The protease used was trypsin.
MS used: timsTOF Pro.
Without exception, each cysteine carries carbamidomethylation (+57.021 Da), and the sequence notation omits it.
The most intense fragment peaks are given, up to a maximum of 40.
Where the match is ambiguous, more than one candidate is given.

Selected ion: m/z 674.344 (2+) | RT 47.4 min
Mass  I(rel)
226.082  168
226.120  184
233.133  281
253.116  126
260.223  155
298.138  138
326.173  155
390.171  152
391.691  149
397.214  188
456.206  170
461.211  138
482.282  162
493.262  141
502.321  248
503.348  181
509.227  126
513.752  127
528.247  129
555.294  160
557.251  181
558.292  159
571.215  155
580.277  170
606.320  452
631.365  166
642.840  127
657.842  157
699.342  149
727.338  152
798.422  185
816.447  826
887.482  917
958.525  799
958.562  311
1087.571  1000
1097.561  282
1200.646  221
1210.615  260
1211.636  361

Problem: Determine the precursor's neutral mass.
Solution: The value is 1346.673 Da, the product of (m/z − 1.00728) and 2.

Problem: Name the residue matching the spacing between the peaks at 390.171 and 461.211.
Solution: Subtraction gives 71.040, which matches the residue mass of alanine (A) (71.037).

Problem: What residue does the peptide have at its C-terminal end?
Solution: K, lysine.

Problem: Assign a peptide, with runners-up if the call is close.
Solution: M(ox)LEAANAELELK
P(correct): 99%

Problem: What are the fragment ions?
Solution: 233.133 a2, 326.173 b3-CH4SO, 390.171 b3, 461.211 b4, 502.321 y4, 631.365 y5, 798.422 y7-H2O, 816.447 y7, 887.482 y8, 958.525 y9, 1087.571 y10, 1200.646 y11